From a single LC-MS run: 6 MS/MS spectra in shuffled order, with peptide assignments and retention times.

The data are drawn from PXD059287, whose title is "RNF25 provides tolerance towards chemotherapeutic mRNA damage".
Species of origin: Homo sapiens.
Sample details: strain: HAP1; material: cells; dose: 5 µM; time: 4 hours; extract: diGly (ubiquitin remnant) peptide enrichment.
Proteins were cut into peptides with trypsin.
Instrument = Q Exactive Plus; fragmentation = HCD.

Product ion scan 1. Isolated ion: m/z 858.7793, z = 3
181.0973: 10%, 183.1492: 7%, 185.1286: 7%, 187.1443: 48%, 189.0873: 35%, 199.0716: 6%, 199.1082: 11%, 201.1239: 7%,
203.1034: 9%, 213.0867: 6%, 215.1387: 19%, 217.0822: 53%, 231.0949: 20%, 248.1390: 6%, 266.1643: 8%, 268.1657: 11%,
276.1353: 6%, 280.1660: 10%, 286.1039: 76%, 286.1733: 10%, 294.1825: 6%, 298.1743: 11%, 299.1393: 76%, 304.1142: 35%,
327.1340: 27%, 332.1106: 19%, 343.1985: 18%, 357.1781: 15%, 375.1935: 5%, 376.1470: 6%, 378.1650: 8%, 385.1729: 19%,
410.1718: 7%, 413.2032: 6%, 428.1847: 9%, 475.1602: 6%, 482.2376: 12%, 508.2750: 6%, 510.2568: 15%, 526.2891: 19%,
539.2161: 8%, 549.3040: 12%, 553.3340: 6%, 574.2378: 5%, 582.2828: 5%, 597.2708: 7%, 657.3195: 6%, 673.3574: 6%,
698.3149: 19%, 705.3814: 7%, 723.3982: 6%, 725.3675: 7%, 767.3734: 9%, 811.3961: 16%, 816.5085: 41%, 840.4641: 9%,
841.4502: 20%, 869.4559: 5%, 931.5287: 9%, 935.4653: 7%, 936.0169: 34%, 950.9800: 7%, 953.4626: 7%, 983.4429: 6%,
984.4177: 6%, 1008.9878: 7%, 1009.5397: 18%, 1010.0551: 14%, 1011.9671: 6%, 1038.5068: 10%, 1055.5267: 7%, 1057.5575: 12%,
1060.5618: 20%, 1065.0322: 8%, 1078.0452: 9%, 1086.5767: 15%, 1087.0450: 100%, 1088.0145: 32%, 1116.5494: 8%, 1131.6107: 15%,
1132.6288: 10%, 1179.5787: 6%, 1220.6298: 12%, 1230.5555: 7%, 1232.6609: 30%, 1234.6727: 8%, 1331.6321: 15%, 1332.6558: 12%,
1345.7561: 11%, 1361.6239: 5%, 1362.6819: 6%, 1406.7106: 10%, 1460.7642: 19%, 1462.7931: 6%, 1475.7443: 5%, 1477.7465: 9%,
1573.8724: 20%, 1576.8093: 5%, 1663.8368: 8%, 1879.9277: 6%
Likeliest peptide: YYTEFPTVLDITAEDPSK[Label:2H(4)]SYVK[Label:2H(4)] - 0.99
Fragment assignments: a(2) 299.14 | y(7) 816.51 | y(17)²⁺ 936.02 | y(11) 1232.66 | b(2) 327.13 | y(9) 1060.56 | y(14) 1573.87 | y(13) 1460.76 | internal PTVLD 526.29 | y(18)²⁺ 1009.54 | y(10) 1131.61 | internal PTV 298.17 | y(12) 1345.76 | internal PTV-H2O 280.17 | b(3) 428.18 | y(8) 931.53 | b(4)-H2O 539.22 | internal TEF 378.17 | b(3)-H2O 410.17 | b(8)-H2O 983.44
Retention time: 71.1 min

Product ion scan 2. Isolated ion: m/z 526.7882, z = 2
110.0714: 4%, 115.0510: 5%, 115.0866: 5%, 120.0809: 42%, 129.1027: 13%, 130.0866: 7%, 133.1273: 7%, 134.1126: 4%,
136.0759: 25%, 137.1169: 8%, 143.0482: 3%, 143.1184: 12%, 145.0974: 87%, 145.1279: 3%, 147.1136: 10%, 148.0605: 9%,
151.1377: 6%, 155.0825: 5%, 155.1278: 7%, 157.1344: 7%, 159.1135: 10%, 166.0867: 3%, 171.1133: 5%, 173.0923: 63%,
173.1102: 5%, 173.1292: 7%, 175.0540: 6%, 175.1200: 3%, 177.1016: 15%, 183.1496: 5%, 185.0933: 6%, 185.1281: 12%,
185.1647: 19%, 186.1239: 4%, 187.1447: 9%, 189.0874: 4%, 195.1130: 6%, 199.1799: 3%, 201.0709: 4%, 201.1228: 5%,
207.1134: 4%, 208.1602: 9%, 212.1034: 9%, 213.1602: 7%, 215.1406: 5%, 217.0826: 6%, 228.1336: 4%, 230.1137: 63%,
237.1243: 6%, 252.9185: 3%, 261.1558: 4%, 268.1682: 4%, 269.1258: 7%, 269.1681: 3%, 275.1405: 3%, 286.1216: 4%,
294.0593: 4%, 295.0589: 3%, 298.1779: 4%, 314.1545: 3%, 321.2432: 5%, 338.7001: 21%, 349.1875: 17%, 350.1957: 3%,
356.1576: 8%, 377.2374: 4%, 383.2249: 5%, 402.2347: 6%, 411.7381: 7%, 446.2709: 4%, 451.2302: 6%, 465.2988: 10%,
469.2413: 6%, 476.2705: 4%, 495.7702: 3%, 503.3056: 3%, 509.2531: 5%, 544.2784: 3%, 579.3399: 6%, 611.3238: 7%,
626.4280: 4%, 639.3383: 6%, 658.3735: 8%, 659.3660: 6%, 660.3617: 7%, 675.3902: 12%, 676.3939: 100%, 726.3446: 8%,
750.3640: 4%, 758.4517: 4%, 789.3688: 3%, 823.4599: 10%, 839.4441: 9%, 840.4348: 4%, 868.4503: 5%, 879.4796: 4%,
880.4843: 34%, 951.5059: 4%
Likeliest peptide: TAGFPNGSLGK[Label:2H(4)] - 0.99
Fragment assignments: y(7) 676.39 | a(2) 145.10 | b(3) 230.11 | b(2) 173.09 | F immonium 120.08 | y(9) 880.48 | y(7)²⁺ 338.70 | internal LG-CO 143.12 | y(8) 823.46 | y(5) 465.30 | y(2) 208.16 | b(3)-H2O 212.10 | internal PNGS 356.16 | internal SL-CO 173.13 | internal PNG 269.13 | y(1)-H2O 133.13 | internal PNGSL 469.24 | y(7)-NH3 659.37 | y(6) 579.34 | y(1) 151.14 | y(3) 321.24 | internal LG 171.11 | internal SL 201.12 | b(2)-H2O 155.08 | y(1)-NH3 134.11
Retention time: 37.1 min

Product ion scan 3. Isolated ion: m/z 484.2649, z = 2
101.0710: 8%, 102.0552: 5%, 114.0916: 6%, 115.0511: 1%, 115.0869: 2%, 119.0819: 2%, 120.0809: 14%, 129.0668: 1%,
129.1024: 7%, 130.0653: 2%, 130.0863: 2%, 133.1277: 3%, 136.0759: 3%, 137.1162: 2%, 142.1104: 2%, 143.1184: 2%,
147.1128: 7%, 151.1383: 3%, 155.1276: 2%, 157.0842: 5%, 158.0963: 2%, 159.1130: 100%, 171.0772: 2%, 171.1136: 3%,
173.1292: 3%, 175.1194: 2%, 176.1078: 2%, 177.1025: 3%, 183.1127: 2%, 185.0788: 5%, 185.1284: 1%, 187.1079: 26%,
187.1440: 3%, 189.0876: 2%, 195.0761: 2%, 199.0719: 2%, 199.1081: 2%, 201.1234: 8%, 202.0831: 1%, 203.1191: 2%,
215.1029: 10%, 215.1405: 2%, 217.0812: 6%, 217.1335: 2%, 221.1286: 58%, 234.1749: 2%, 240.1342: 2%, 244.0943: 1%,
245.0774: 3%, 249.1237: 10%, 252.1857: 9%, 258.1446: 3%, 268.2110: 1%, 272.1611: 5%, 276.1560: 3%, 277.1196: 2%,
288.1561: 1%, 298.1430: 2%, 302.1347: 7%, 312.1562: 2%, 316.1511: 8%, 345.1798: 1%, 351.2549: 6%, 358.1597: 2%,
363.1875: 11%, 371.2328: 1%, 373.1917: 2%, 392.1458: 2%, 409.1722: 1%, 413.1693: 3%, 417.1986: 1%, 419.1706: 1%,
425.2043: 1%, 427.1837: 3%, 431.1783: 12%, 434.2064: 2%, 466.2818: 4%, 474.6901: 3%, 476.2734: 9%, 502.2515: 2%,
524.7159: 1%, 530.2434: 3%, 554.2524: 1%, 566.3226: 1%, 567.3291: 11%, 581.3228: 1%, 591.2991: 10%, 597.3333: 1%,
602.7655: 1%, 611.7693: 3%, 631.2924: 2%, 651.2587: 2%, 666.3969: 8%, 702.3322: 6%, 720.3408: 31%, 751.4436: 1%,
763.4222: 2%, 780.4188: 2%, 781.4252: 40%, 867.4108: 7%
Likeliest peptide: SVDVTDVTK[Label:2H(4)] - 0.99
Fragment assignments: a(2) 159.11 | y(7) 781.43 | b(2) 187.11 | internal DVTD 431.18 | y(5) 567.33 | y(2) 252.19 | y(6) 666.40 | internal DVT 316.15 | b(3) 302.13 | y(3) 351.25 | y(4) 466.28 | y(1) 151.14 | y(1)-H2O 133.13 | b(5) 502.25 | y(2)-H2O 234.17 | internal TDVT 417.20
Retention time: 31.7 min

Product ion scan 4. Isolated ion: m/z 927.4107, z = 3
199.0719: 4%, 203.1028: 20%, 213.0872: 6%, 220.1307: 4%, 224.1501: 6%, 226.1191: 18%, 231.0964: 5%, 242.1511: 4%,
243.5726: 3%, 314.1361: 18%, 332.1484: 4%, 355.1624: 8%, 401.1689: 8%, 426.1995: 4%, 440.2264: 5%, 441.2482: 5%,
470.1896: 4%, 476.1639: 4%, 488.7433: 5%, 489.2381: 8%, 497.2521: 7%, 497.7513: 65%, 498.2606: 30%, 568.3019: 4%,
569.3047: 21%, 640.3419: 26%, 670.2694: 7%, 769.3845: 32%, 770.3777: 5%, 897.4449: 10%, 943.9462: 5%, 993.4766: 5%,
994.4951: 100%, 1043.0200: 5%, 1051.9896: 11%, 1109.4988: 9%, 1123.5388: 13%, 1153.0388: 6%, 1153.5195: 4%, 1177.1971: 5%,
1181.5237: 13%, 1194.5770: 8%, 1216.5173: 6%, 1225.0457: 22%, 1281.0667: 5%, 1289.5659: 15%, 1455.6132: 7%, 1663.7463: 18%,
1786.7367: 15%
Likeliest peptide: TTESGSDSESK[Label:13C(6)15N(2)]PDQEAEPQEAAGAQGR[Label:13C(6)15N(4)] - 0.99
Fragment assignments: y(10) 994.50 | y(10)²⁺ 497.75 | y(8) 769.38 | y(5) 498.26 | y(7) 640.34 | y(24)²⁺ 1225.05 | y(6) 569.30 | b(2) 203.10 | internal PQ 226.12 | y(16) 1663.75 | b(3)-H2O 314.14 | b(17) 1786.74 | y(25)²⁺ 1289.57 | y(11) 1123.54 | y(23)²⁺ 1181.52 | y(20)²⁺ 1051.99 | y(9) 897.44 | y(21)²⁺ 1109.50 | internal EPQ 355.16 | b(4)-H2O 401.17 | y(10)-NH3²⁺ 489.24 | y(12) 1194.58 | internal PDQEAE 670.27 | internal PD 213.09 | internal SK[Label:13C(6)15N(2)] 224.15 | y(10)-H2O²⁺ 488.74 | y(4) 441.25 | internal TE 231.10 | y(18)²⁺ 943.95 | y(25)-NH3²⁺ 1281.07 | internal SESK[Label:13C(6)15N(2)] 440.23 | internal AEPQ 426.20 | b(3) 332.15 | y(2) 242.15 | internal PDQE 470.19
Retention time: 23.6 min

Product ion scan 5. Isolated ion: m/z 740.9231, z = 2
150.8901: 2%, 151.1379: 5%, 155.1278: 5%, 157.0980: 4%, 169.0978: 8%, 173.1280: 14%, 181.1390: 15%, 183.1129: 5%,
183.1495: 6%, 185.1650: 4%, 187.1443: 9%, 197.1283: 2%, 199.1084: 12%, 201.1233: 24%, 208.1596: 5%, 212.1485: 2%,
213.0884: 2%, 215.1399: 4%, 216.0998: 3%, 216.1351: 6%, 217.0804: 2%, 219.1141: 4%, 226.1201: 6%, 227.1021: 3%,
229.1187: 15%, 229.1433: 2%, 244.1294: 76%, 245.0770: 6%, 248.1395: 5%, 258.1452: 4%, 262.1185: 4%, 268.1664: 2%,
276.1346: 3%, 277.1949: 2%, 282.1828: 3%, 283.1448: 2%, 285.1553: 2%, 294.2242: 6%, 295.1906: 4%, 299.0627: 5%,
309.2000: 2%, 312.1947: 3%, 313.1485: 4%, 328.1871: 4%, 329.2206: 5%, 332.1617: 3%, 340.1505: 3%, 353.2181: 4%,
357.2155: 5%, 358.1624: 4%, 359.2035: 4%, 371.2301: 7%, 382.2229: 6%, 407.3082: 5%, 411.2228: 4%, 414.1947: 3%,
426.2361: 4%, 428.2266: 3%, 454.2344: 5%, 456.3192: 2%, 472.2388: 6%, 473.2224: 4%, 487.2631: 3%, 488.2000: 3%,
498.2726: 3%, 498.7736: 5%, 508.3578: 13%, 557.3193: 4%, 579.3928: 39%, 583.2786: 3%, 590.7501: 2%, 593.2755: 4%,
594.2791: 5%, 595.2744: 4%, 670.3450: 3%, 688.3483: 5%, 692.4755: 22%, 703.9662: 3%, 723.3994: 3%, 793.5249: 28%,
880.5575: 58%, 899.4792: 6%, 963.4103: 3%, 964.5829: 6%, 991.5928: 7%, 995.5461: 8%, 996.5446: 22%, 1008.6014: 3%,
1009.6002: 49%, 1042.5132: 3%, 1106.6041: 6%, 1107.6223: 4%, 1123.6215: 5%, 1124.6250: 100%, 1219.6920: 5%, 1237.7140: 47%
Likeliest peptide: SGVLDESTIATILR[Label:13C(6)] - 0.99
Fragment assignments: y(10) 1124.63 | b(3) 244.13 | y(8) 880.56 | y(9) 1009.60 | y(11) 1237.71 | y(5) 579.39 | y(7) 793.52 | internal LD-CO 201.12 | y(6) 692.48 | y(1) 181.14 | internal LD 229.12 | y(4) 508.36 | internal TI-CO 187.14 | y(9)-H2O 991.59 | b(5) 472.24 | y(2) 294.22 | y(10)-H2O 1106.60 | a(3) 216.14 | b(3)-H2O 226.12 | internal DE 245.08 | b(4) 357.22 | y(11)-H2O 1219.69 | y(3) 407.31 | a(4) 329.22 | b(5)-H2O 454.23 | internal GV 157.10 | internal LDE 358.16 | internal VLD 328.19 | internal TI 215.14 | b(6)-H2O 583.28 | internal LDE-H2O 340.15 | internal ES 217.08 | y(2)-NH3 277.19 | internal TI-H2O 197.13
Retention time: 73.1 min

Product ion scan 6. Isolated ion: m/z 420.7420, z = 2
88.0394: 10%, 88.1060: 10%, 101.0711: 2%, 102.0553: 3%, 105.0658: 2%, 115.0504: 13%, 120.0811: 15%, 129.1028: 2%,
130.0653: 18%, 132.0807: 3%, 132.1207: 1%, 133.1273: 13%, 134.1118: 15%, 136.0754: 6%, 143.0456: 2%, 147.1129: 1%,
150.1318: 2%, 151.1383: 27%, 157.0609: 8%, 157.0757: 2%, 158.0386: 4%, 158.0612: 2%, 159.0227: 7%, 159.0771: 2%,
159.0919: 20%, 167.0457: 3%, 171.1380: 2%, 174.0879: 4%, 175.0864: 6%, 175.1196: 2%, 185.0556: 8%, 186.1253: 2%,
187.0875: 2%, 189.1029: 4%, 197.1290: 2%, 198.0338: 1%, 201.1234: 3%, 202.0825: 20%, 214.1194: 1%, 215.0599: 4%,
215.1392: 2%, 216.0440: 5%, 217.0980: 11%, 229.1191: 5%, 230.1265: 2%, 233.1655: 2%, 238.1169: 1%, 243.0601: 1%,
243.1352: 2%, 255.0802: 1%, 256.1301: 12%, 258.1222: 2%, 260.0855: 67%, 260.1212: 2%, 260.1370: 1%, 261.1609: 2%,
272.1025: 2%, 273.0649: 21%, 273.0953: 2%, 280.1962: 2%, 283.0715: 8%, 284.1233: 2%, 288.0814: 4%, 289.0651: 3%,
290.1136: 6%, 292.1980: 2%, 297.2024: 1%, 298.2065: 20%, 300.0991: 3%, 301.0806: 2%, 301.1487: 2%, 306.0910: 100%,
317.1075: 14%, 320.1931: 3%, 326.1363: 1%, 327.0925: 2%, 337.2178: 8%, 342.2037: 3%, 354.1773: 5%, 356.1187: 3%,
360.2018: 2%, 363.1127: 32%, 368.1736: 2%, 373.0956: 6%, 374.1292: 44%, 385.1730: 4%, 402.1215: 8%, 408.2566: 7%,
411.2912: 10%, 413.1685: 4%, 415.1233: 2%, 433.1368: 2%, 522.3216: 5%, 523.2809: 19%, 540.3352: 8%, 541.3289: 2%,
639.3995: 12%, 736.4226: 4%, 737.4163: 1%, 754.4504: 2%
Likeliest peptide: SNVEIFK[Label:2H(4)] - 0.99
Fragment assignments: y(1) 151.14 | b(2) 202.08 | y(2) 298.21 | F immonium 120.08 | y(1)-NH3 134.11 | y(1)-H2O 133.13 | y(5) 639.40 | y(3) 411.29 | b(2)-NH3 185.06 | y(4) 540.34 | y(4)-H2O 522.32 | y(6)-NH3 736.42 | b(4)-NH3 413.17 | a(2) 174.09 | internal VEI 342.20 | E immonium 102.06 | y(2)-H2O 280.20 | b(3)-NH3 284.12 | b(3) 301.15
Retention time: 38.6 min